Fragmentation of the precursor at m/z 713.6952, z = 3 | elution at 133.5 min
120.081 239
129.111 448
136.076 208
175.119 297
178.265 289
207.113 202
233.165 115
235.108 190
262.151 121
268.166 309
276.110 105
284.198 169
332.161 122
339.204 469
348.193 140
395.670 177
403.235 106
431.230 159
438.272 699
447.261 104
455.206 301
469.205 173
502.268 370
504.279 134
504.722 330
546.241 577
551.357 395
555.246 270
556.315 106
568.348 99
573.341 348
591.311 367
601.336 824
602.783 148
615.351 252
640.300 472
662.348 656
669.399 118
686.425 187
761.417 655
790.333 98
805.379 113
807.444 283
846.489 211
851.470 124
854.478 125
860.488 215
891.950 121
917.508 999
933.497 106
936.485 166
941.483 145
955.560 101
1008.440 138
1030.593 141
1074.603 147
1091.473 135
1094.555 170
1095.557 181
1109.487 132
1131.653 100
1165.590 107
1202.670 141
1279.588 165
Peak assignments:
- imm. F, 120.081
- imm. Y, 136.076
- y(1), 175.119
- b(6)++, 395.670
- b(7)++, 469.205
- y(4), 504.279
- b(8)++, 504.722
- b(9)-H2O++, 546.241
- b(9)++, 555.246
- y(5), 591.311
- b(10)-H2O++, 602.783
- b(11)++, 640.300
- y(6), 662.348
- y(7), 761.417
- b(6), 790.333
- y(8), 860.488
- y(9), 917.508
- b(8), 1008.440
- y(10), 1030.593
- b(9)-H2O, 1091.473
- b(9), 1109.487
- y(12), 1202.670
- b(11), 1279.588
Assignment: DRHAM(ox)YFATLGVVASSIER (confidence 0.99)
Mods: oxidation on M5
Elemental formula: C93H147N27O29S
Theoretical neutral mass: 2138.0579 Da
Precursor mass error: +2.8 ppm
Stretches of unproven order: D1-Y6, S16-E18

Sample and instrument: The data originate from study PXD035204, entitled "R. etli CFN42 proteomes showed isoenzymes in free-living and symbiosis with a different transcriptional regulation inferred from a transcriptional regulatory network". The origin of the sample is Rhizobium etli CFN 42. Conditions of this sample: strain: CFN42; material: free-living cells; setting: free-living culture; time: 6 h growth; medium: minimal medium with ammonium chloride and succinate. Proteins were proteolysed with trypsin. Acquisition details: instrument LTQ, fragmentation HCD.